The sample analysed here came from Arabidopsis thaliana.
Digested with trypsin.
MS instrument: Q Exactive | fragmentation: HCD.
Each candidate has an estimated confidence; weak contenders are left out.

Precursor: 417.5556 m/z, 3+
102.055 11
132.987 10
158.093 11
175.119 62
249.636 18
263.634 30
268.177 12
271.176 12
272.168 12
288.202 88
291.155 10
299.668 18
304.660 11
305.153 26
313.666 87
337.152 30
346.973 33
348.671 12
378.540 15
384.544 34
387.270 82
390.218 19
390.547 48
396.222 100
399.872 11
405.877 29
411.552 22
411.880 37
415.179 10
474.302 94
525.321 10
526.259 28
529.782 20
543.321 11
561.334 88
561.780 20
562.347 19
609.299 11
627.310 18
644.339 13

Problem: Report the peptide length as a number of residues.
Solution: 10 residues in total.

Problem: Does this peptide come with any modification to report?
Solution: Yes, the peptide carries oxidation on M5.

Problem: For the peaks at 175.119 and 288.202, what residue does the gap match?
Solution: For a gap of 113.083, the match is leucine or isoleucine (L/I), with residue mass 113.084.

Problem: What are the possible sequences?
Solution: KREEM(+15.99)SSVLR (0.99)

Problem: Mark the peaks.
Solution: precursor-CH4SO+++ = 396.22, y4 = 474.30, y5 = 561.33, y2 = 288.20, y3 = 387.27, y1 = 175.12, precursor-NH3+++ = 411.88, b5-NH3++ = 337.15, b4-NH3++ = 263.63, b4-NH3 = 526.26, precursor-H2O+++ = 411.55, y9-CH4SO++ = 529.78, y9++ = 561.78, y2-NH3 = 271.18, b2-NH3 = 268.18, y5-H2O++ = 272.17, y1-NH3 = 158.09, immonium E = 102.06, y5-H2O = 543.32

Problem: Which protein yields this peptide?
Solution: Large ribosomal subunit protein eL36z (RPL36A, O80929), residues 89 to 98 (not unique: other genes encoding it, 5).